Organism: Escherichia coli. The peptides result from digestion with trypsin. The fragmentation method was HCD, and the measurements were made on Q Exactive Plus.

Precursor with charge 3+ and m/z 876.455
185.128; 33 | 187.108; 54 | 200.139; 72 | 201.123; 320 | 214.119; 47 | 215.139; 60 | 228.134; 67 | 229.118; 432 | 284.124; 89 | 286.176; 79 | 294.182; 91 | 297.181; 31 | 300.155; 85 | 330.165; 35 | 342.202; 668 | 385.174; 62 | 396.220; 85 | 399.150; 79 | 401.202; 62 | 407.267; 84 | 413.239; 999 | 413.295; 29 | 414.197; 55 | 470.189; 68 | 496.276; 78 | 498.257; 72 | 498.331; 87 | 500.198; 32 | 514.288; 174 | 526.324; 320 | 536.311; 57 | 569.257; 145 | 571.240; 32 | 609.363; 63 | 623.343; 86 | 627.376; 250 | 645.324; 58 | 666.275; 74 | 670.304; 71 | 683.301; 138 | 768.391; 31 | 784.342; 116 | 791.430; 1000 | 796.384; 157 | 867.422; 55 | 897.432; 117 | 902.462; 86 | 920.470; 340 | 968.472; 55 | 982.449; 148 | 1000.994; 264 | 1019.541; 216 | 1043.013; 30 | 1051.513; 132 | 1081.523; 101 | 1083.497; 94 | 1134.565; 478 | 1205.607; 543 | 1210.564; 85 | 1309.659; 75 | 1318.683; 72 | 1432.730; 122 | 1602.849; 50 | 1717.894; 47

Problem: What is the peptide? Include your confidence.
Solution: DLLAITPGEN[Deamidated]AVNIADVEPASELFK
Certainty: very likely, 90%

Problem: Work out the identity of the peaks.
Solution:
185.128 internal LA
200.139 internal NI-28
201.123 a2
214.119 internal VN
215.139 internal IT
228.134 internal NI
229.118 b2
284.124 internal PGE
286.176 internal AIT
294.182 y2
300.155 internal IAD
330.165 internal SEL
342.202 b3
385.174 internal TPGE
396.220 y7^2+
399.150 internal PGEN[Deamidated]
401.202 internal ASEL
407.267 y3
413.239 b4
414.197 internal NIAD
470.189 internal PGEN[Deamidated]A
498.257 internal PASEL
498.331 a5
526.324 b5
536.311 y4
569.257 internal PGEN[Deamidated]AV
609.363 b6-18
623.343 y5
627.376 b6
645.324 internal PASELF
791.430 y7
902.462 y8-18
920.470 y8
1000.994 y19^2+
1019.541 y9
1043.013 y20-17^2+
1051.513 y20^2+
1134.565 y10
1205.607 y11
1309.659 b13
1318.683 y12
1432.730 y13
1602.849 y15
1717.894 y16